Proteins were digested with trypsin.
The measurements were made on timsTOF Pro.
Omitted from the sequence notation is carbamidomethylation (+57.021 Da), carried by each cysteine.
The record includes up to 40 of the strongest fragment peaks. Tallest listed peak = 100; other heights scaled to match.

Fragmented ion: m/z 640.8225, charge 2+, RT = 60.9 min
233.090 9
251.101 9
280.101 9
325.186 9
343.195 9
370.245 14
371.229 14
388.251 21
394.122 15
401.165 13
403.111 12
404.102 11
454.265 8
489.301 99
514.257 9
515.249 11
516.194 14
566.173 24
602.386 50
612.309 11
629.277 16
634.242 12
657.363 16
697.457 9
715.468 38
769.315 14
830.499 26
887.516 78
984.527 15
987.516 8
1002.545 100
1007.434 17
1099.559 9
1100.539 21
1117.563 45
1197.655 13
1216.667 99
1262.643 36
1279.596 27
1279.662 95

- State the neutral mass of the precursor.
  The neutral mass is 1279.630 Da, from (m/z − 1.00728) × 2.

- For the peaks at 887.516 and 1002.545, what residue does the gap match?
  The gap amounts to 115.029; the matching residue is aspartate (D) at residue mass 115.027.

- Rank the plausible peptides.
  {"YDDGDLLTQLK": "99%"}

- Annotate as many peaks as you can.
  388.25 (y3 +QLK), 489.30 (y4 +T), 602.39 (y5 +L), 715.47 (y6 +L), 830.50 (y7 +D), 887.52 (y8 +G), 1002.55 (y9 +D), 1117.56 (y10 +D), 394.12 (b3 +YDD), 566.17 (b5 +GD), 370.25 (y3-H2O), 371.23 (y3-NH3), 697.46 (y6-H2O), 984.53 (y9-H2O), 1099.56 (y10-H2O), 1100.54 (y10-NH3), 251.10 (a2), 325.19 (internal-LTQ-H2O), 343.20 (internal-LTQ), 401.17 (internal-DGDL), 403.11 (internal-DDGD)

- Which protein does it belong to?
  Activated leukocyte cell adhesion molecule b (LOC110503979, A0A8C7S8U8, Oncorhynchus mykiss), residues 53 to 63; the same sequence is also encoded elsewhere (other genes: 3).

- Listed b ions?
  b3 and b5.

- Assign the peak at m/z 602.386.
  It is y5 at m/z 602.386: the last 5 residues (LTQLK), charge 1+.

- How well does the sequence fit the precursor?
  The m/z should be 640.8221 in theory, so the error is +0.7 ppm.